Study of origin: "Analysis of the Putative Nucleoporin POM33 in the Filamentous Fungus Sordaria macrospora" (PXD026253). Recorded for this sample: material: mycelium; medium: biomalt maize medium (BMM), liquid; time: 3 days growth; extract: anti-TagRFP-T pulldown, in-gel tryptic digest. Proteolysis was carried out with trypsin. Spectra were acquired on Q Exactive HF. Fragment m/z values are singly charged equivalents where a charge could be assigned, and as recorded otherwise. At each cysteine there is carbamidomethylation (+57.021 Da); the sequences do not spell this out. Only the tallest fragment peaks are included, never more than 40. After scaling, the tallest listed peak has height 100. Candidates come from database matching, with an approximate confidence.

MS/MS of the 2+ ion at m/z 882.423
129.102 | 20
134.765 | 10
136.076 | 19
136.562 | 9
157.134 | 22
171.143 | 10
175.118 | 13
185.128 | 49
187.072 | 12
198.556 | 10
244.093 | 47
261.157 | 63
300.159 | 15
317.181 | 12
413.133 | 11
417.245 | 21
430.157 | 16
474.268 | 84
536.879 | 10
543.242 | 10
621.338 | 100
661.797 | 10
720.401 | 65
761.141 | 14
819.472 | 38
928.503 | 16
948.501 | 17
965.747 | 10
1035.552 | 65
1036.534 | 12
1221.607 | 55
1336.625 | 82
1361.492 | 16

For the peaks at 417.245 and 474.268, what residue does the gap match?
The step is 57.023; glycine (G) has residue mass 57.021 and matches it.

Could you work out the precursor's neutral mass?
Evaluating 2 × (m/z − 1.00728) gives 1762.831 Da.

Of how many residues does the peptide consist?
17 amino acid residues.

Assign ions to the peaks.
261.157 (y(2) +NK); 417.245 (y(4) +GV); 474.268 (y(5) +G); 621.338 (y(6) +F); 720.401 (y(7) +V); 819.472 (y(8) +V); 948.501 (y(9) +E); 1035.552 (y(10) +S); 1221.607 (y(12) +GE); 1336.625 (y(13) +D); 185.128 (b(2) +LA); 300.159 (b(3) +D); 543.242 (b(5) +QD); 129.102 (y(1)-H2O); 157.134 (a(2)); 187.072 (internal AD); 244.093 (internal DQ); 430.157 (internal ADQD)

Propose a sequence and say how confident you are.
LADQDGESEVVFGGVNK 0.99

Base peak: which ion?
The peak at m/z 621.338 comes from y(6), that is, the last 6 residues (FGGVNK), charge 1+.